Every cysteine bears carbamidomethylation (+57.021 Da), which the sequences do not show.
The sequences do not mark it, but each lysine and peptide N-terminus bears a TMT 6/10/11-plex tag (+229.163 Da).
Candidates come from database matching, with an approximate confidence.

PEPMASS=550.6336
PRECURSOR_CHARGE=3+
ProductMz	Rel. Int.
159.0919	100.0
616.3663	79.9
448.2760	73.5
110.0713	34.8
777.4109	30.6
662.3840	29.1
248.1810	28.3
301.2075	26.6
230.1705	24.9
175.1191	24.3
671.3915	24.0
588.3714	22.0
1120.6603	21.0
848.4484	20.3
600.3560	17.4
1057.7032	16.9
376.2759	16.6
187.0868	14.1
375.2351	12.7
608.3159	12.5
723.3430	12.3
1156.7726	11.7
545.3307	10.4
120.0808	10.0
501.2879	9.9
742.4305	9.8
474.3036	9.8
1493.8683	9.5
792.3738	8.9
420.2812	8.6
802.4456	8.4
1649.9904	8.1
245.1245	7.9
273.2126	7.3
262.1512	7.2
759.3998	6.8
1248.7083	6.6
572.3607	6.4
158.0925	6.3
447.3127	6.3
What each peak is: 175.1191 is y1+, 262.1512 is y2+, 375.2351 is y3+, 474.3036 is y4+, 662.3840 is y6+, 777.4109 is y7+, 848.4484 is y8+, 301.2075 is b1+, 448.2760 is b2+, 545.3307 is b3+, 616.3663 is b4+, 802.4456 is b5+, 158.0925 is y1-NH3+, 245.1245 is y2-NH3+, 759.3998 is y7-H2O+, 273.2126 is a1+, 420.2812 is a2+, 588.3714 is a4+, 120.0808 is immonium F, 159.0919 is immonium W, 230.1705 is intact tag
Peptide: AFPAWADTSVLSR [99%]
Modified residues: only the fixed ones | Formula: C73[13C]4H117N18[15N]O21 | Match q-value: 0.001 | Residues the ladder does not order: T8-S9

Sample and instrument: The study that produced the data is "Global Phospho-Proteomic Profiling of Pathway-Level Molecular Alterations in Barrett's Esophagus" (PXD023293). The sample under study is from Homo sapiens. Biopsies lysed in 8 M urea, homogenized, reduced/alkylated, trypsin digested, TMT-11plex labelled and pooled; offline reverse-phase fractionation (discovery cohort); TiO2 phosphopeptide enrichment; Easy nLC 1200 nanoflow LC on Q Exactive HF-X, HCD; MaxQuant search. The sample: material: esophageal biopsy; multiplexed: Barrett's esophagus, paired adjacent normal and non-Barrett's control biopsies. Digestion of the proteins employed trypsin. What were the spectra measured on? Q Exactive HF-X. The peak lists were processed by MaxQuant, which moves fragments of known charge to their 1+ m/z.